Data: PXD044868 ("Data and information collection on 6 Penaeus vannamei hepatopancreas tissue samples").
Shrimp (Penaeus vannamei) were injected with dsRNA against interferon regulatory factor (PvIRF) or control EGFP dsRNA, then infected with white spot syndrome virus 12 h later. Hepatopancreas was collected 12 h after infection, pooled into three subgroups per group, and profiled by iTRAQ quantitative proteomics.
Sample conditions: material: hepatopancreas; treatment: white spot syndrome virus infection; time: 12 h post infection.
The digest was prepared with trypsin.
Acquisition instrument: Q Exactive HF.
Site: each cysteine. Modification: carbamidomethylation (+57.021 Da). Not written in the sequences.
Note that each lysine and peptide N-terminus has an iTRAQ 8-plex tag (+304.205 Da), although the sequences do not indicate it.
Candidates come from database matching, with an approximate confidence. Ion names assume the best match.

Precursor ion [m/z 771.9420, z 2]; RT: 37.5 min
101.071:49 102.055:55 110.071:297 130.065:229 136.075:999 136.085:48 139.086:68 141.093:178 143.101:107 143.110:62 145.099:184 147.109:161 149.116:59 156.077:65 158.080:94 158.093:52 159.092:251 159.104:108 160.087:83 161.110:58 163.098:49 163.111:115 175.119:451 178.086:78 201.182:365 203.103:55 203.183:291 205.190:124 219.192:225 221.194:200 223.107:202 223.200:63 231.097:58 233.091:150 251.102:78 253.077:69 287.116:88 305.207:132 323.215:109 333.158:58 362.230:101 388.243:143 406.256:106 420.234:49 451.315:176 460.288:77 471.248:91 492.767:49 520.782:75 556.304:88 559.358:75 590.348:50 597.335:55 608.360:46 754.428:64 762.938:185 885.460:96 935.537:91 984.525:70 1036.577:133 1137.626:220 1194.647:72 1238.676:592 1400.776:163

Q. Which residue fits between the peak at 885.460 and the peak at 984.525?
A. The observed gap, 99.065, agrees with the residue mass of valine (V), 99.068.

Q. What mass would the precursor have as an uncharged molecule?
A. 1541.869 Da, the result of (m/z minus 1.00728) times 2.

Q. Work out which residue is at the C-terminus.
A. The residue is arginine (R).

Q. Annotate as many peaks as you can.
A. 136.075 Y immonium, 158.093 y1-NH3+, 175.119 y1+, 406.256 b1+, 460.288 y4+, 559.358 y5+, 590.348 b3-H2O+, 608.360 b3+, 762.938 parent-H2O++, 885.460 b5+, 935.537 y8+, 984.525 b6+, 1036.577 y9+, 1137.626 y10+

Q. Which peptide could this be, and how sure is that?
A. TTTYNVVATIR (prob. 99%)

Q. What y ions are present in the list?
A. y1, y4, y5, y8, y9 and y10.